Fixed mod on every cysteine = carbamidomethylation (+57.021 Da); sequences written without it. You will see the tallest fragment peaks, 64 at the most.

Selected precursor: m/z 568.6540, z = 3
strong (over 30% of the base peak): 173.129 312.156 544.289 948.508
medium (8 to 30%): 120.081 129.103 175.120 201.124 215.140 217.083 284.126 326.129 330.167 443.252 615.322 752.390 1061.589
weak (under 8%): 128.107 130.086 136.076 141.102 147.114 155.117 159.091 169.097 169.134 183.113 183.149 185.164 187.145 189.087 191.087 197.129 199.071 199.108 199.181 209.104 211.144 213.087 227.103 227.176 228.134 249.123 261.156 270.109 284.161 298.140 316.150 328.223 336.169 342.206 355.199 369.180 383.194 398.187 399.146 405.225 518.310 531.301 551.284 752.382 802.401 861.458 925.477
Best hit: TVDTLLLPVHAPWNK
Match confidence: high
Modified residues: none; Precursor mass error: -0.3 ppm; Bonds covered: 9 of 14; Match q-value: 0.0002; Protein's organism: Streptomyces rimosus; Observed mass: 1702.940 Da; Order not fixed by the main ion series: T1-V2, T4-L6, P8-V9, P12-W13
Explained peaks: [(147.114, "y1"), (261.156, "y2"), (544.289, "y4"), (615.322, "y5"), (752.382, "y6"), (948.508, "y8"), (1061.589, "y9"), (531.301, "y9^2"), (201.124, "b2"), (316.150, "b3"), (129.103, "y1-H2O"), (130.086, "y1-NH3"), (183.113, "b2-H2O"), (298.140, "b3-H2O"), (173.129, "a2"), (141.102, "internal-AP-CO"), (169.097, "internal-AP"), (169.134, "internal-PV-CO"), (183.149, "internal-LP-CO"), (187.145, "internal-TL-CO"), (189.087, "internal-DT-CO"), (197.129, "internal-PV"), (199.071, "internal-DT-H2O"), (199.181, "internal-LL-CO"), (209.104, "internal-HA"), (211.144, "internal-LP"), (215.140, "internal-TL"), (217.083, "internal-DT"), (227.176, "internal-LL"), (312.156, "internal-DTL-H2O"), (328.223, "internal-TLL"), (330.167, "internal-DTL"), (405.225, "internal-PVHA"), (443.252, "internal-DTLL"), (159.091, "W immonium")]

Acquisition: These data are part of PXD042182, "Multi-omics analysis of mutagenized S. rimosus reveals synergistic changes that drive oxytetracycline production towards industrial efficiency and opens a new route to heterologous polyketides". Source species: Streptomyces rimosus subsp. rimosus. Conditions of this sample: material: cells. Enzyme used for proteolysis: trypsin. Recorded on Q Exactive HF. Processing: isotope clusters collapsed and converted to charge 1; other peaks left as measured.